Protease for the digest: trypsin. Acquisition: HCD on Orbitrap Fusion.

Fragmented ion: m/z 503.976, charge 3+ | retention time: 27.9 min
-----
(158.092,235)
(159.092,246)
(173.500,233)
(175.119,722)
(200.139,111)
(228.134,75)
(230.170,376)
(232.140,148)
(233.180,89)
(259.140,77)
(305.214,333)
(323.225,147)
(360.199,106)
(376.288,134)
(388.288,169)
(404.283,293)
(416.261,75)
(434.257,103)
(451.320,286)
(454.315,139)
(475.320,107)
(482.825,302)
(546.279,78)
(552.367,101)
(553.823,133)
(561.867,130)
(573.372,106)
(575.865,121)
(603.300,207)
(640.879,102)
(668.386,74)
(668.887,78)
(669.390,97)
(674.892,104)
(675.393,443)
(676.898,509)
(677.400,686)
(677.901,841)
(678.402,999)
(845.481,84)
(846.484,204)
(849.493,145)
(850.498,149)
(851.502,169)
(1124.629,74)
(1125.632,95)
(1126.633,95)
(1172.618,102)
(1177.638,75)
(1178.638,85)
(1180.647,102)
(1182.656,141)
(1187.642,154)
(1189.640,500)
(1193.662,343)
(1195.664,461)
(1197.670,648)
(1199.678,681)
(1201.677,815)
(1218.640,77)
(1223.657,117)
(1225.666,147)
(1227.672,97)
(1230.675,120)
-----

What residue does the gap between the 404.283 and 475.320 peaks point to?
Observed difference: 71.037. Matching residue: alanine (A). Residue mass: 71.037.

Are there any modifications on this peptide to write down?
Yes - a TMTpro tag on the N-terminus and a TMTpro tag on K3.

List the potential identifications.
[TMTpro]-VAK[TMTpro]GWQGR
Confidence: 0.99

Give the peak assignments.
158.092 → y1-17
159.092 → immonium W
175.119 → y1
232.140 → y2
305.214 → tag ion
360.199 → y3
376.288 → a1
404.283 → b1
454.315 → b3^2
475.320 → b2
482.825 → b4^2
546.279 → y4
553.823 → y7^2
575.865 → b5^2
603.300 → y5

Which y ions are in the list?
y1, y2, y3, y4, y5 and y7.

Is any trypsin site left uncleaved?
Yes, 1: after K3.

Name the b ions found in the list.
b1, b2, b3, b4 and b5.